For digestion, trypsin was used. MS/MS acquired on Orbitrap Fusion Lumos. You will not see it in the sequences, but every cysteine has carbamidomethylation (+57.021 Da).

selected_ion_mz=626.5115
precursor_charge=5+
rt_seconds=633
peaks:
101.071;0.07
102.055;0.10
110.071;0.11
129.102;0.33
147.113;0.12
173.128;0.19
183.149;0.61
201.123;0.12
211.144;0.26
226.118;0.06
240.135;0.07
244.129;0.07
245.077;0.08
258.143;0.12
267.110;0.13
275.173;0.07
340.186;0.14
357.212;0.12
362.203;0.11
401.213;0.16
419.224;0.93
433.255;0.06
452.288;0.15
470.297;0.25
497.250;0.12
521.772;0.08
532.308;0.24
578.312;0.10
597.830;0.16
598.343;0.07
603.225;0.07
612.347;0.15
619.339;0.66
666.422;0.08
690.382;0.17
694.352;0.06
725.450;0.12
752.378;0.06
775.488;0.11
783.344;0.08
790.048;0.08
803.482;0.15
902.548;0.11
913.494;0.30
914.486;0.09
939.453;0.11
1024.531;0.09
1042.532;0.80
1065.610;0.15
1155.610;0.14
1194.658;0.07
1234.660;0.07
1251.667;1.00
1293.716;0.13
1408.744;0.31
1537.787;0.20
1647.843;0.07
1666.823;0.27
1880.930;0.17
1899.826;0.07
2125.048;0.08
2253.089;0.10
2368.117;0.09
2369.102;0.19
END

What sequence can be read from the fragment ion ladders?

Neutral precursor mass: 3127.521 Da, from m/z 626.5115 at charge 5+.

Series: y; read from: C-terminus; start: water plus a proton (19.018):
y1 147.113: +128.095 = K
y2 275.173: +128.060 = Q
y3 362.203: +87.030 = S
y4 419.224: +57.021 = G
y5 532.308: +113.084 = L/I
y6 619.339: +87.031 = S
y7 690.382: +71.043 = A
From the last y ion to the intact peptide (MH+): 2438.15 = a gap, not read here

Series: b; read from: N-terminus; start: a proton (1.007):
b ion 357.212: +356.205 = a gap, not read here
b ion 470.297: +113.085 = L/I
b ion 666.422: +196.125 = possibly P + V (order not shown)
b ion 803.482: +137.060 = H
b ion 902.548: +99.066 = V
b ion 1065.610: +163.062 = Y
b ion 1194.658: +129.048 = E
b ion 1293.716: +99.058 = V
b ion 1408.744: +115.028 = D
b ion 1537.787: +129.043 = E
b ion 1666.823: +129.036 = E
b ion 1880.930: +214.107 = possibly D + V (order not shown)
b ion 2253.089: +372.159 = a mass that would fit W + W
b ion 2368.117: +115.028 = D

Given the precursor mass, the b ion at 2368.117 and the y ion at 690.382 break bonds that are 71.04 apart: A

Result: [356.205 Da]L[196.125 Da]HVYEVDEE[214.107 Da][372.159 Da]DAASLGSQK, incomplete where a mass is shown. Read L as L or I.

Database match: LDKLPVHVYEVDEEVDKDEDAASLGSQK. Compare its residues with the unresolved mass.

LDK weighs 356.206, for the gap of 356.205.
PV weighs 196.121, for the gap of 196.125.
VD weighs 214.095, for the gap of 214.107.
KDE weighs 372.164, for the gap of 372.159.
The peptide's calculated mass is 3127.520 Da.

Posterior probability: 99%
Explained peaks: y1 (147.113), y2 (275.173), y3 (362.203), y4 (419.224), y5 (532.308), y6 (619.339), y7 (690.382), b3 (357.212), b4 (470.297), b6 (666.422), b7 (803.482), b8 (902.548), b9 (1065.610), b10 (1194.658), b10 2+ (597.830), b11 (1293.716), b12 (1408.744), b13 (1537.787), b14 (1666.823), b16 (1880.930), b19 (2253.089), b20 (2368.117), b20 3+ (790.048), y1-H2O (129.102), y2-NH3 (258.143), y4-H2O (401.213), b3-NH3 (340.186), b4-H2O (452.288), a2 (201.123), internal LP-CO (183.149), internal LP (211.144), internal DK (244.129), internal DE (245.077), internal PVHV (433.255), immonium Q (101.071), immonium E (102.055), immonium H (110.071), b20 iso1 (2369.102)